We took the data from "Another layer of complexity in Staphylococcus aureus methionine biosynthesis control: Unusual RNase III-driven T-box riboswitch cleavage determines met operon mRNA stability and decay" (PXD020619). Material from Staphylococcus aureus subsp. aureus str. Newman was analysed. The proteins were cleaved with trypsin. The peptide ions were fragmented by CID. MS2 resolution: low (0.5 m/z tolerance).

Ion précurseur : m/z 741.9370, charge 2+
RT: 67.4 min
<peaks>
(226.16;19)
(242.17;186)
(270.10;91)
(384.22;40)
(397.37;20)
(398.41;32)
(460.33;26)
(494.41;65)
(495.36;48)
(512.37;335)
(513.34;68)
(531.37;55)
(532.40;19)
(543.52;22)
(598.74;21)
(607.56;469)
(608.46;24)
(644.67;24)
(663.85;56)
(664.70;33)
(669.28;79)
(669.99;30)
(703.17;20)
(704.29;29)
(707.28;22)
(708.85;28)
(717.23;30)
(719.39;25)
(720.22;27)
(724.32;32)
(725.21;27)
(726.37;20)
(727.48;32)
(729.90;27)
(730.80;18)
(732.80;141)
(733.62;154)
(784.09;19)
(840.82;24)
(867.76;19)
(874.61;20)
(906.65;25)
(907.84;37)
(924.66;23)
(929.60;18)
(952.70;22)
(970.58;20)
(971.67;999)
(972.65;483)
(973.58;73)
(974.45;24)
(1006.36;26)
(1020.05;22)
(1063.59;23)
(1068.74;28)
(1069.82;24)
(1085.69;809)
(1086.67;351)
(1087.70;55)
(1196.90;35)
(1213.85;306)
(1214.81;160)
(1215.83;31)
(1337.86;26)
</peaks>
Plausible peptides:
  (cam)-VIKNPETIATAIR (confidence 85%)
PTMs: carbamidomethylation on the N-terminus
Intensity explained: 77%
Bonds covered: 6 of 12
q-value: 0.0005
Measured neutral mass: 1481.859 Da
Stretches of unproven order: V1-I2, E6-I8, T10-R13
Marked peaks: 242.17 = a2; 270.10 = b2; 398.41 = b3; 460.33 = y4; 494.41 = b4-H2O; 512.37 = b4; 531.37 = y5; 532.40 = y5 isotope; 543.52 = y10²⁺; 607.56 = y11²⁺; 727.48 = y7-H2O; 732.80 = p-H2O²⁺; 874.61 = y8; 924.66 = a8; 952.70 = b8; 971.67 = y9; 972.65 = y9 isotope; 1068.74 = y10-NH3; 1069.82 = y10-NH3 isotope; 1085.69 = y10; 1086.67 = y10 isotope; 1213.85 = y11; 1214.81 = y11 isotope